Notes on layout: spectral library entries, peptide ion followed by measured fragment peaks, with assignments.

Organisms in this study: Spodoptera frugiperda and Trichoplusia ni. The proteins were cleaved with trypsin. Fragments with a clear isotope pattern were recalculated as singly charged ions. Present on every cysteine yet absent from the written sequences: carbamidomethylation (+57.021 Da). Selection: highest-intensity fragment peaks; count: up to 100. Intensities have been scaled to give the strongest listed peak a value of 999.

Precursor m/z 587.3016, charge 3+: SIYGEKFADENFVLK
1559.776,739 [y13]
1541.771,64 [y13-H2O]
1413.682,12
1396.714,184 [y12]
1339.710,40
1300.590,75
1210.649,140 [y10]
1202.537,47
1201.514,78
1137.531,14
1082.553,412 [y9]
1054.459,110
1009.400,61
961.512,67
940.399,28
935.480,278 [y8]
864.453,121 [y7]
848.427,74
811.366,37
749.422,68 [y6]
747.379,15
696.337,17
625.294,70
620.382,31 [y5]
607.295,29
601.263,34
577.224,29
527.729,18
506.335,15 [y4]
490.231,11 [internal ENFV]
478.233,35 [internal YGEK]
474.202,13
462.236,41 [internal GEKF]
444.228,12
359.267,39 [y3]
350.136,41 [internal YGE]
315.165,14 [internal GEK]
260.197,133 [y2]
258.143,10 [internal EK]
240.135,56 [internal EK-H2O]
221.093,51 [internal YG]
213.160,41 [internal VL]
201.123,152 [b2]
187.071,11 [internal GE]
185.165,18 [internal VL-CO]
178.235,41
173.129,999 [a2]
147.113,87 [y1]
136.076,223 [immonium Y]
130.086,38 [y1-NH3]
129.103,182 [y1-H2O]
128.107,36
120.081,78 [immonium F]
Conf.: very high, 99%

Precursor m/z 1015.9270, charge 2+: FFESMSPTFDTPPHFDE
1837.870,39
1390.616,58
1389.586,121 [y12]
1323.037,41
1302.575,292 [y11]
1282.583,57
1147.228,38
842.373,205 [y7]
741.321,999 [y6]
644.273,67 [y5]
594.261,59 [y10-H2O++]
547.215,63 [y4]
513.685,37
461.204,51 [internal PTFD]
435.297,36
424.185,36 [b3]
364.151,37 [internal FES]
295.145,173 [b2]
277.118,41 [internal FE]
267.150,349 [a2]
249.256,34
219.943,35
184.561,31
167.116,36
147.398,164
147.390,52
141.240,28
134.887,25
120.081,235 [immonium F]
Conf.: very high, 99%

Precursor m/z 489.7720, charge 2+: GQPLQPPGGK
793.457,999 [y8]
776.434,13 [y8-NH3]
696.405,99 [y7]
647.351,15
583.319,110 [y6]
566.295,159 [y6-NH3]
565.310,74
455.262,804 [y5]
437.251,55
436.258,21 [internal PLQP]
418.995,152
401.986,25
400.986,22
358.209,73 [y4]
339.203,147 [internal QPL]
327.165,53
242.151,17 [internal LQ]
211.145,101 [internal PL]
186.088,208 [b2]
183.150,100 [internal PL-CO]
178.212,18
169.061,166 [b2-NH3]
158.093,13 [a2]
152.034,48
141.066,35
129.066,54
Conf.: very high, 99%